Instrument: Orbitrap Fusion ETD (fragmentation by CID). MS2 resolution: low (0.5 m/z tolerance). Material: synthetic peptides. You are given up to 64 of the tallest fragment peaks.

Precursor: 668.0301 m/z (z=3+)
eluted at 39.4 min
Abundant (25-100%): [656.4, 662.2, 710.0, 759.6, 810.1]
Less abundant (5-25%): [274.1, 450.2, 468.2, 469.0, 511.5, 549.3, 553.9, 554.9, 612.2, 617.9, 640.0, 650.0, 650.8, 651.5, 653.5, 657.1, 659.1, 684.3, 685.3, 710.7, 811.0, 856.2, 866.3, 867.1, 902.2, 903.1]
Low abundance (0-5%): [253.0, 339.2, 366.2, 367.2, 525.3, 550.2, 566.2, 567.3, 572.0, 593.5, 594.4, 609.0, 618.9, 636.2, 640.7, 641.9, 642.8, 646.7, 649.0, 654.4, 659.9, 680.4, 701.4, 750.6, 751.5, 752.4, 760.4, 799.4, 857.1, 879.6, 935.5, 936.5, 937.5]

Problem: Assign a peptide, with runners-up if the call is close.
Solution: QAALTVLAQGLHDPSPEVR
P(correct): 99%

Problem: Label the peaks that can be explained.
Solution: y2 (274.1) | b4-H2O (366.2) | y10++ (553.9) | y11++ (617.9) | b13-H2O++ (650.8) | y12++ (653.5) | p-H2O+++ (662.2) | y6 (684.3) | y6 isotope (685.3) | y13++ (710.0) | y14++ (759.6) | y7 (799.4) | y15++ (810.1) | b17-H2O++ (856.2) | y17++ (902.2) | b10-H2O (935.5) | y8 (936.5)